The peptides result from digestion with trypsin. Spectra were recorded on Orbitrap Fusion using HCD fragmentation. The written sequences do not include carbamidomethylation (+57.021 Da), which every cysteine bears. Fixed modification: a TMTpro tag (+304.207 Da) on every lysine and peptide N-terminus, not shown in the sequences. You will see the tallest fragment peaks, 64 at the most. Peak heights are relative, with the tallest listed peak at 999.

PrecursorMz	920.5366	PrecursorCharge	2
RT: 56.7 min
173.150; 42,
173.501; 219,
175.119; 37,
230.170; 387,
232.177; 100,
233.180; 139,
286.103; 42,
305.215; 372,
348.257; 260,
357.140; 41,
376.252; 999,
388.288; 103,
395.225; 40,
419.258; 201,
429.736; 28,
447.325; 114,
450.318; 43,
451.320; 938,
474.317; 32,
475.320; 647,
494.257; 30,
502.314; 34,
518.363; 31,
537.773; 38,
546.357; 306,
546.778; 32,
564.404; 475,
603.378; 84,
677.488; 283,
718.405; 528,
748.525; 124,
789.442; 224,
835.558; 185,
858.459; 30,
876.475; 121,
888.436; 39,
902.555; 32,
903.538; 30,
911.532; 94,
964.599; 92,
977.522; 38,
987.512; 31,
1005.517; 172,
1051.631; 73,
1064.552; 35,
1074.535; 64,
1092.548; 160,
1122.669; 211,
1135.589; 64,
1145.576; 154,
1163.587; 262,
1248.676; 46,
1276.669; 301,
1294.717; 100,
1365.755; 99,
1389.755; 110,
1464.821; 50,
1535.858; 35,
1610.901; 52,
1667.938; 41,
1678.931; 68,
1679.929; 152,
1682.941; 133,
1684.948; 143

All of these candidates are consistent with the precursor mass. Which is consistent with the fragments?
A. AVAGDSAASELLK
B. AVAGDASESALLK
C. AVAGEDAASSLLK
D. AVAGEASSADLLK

It is B, AVAGDASESALLK.

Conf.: very strong
Matched peaks:
305.215	cleaved tag
348.257	a1
376.252	b1
447.325	a2
451.320	y1
475.320	b2
518.363	a3
546.357	b3
564.404	y2
603.378	b4
677.488	y3
718.405	b5
748.525	y4
789.442	b6
835.558	y5
858.459	b7-H2O
876.475	b7
911.532	precursor-H2O(2+)
964.599	y6
977.522	a8
987.512	b8-H2O
1005.517	b8
1051.631	y7
1064.552	a9
1074.535	b9-H2O
1092.548	b9
1122.669	y8
1135.589	a10
1145.576	b10-H2O
1163.587	b10
1248.676	a11
1276.669	b11
1294.717	y10
1365.755	y11
1389.755	b12
1464.821	y12